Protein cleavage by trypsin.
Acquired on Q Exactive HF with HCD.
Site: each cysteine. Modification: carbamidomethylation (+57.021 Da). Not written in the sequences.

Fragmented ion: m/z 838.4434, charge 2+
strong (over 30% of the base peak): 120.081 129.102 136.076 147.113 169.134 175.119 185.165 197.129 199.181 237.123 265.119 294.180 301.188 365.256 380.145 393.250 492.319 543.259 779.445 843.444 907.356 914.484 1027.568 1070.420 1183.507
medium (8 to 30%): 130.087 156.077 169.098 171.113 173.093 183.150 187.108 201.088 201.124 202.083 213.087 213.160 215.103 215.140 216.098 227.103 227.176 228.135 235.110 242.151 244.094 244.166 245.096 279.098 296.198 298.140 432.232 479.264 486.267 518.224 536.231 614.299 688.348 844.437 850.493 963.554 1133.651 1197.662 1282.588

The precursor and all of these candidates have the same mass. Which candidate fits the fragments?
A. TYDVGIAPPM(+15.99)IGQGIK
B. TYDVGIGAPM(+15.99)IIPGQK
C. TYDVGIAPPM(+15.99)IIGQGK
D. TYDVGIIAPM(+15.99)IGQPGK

Chosen: D (TYDVGIIAPM(+15.99)IGQPGK).

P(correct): 99%
Peak identities:
- 129.102: y1-H2O
- 130.087: y1-NH3
- 136.076: imm Y
- 147.113: y1
- 187.108: y2-NH3
- 237.123: a2
- 265.119: b2
- 301.188: y3
- 380.145: b3
- 486.267: y5
- 518.224: b5-H2O
- 536.231: b5
- 543.259: int(PM(+15.99)IGQ)
- 779.445: y8-CH4SO
- 843.444: y8
- 914.484: y9
- 1027.568: y10
- 1197.662: y12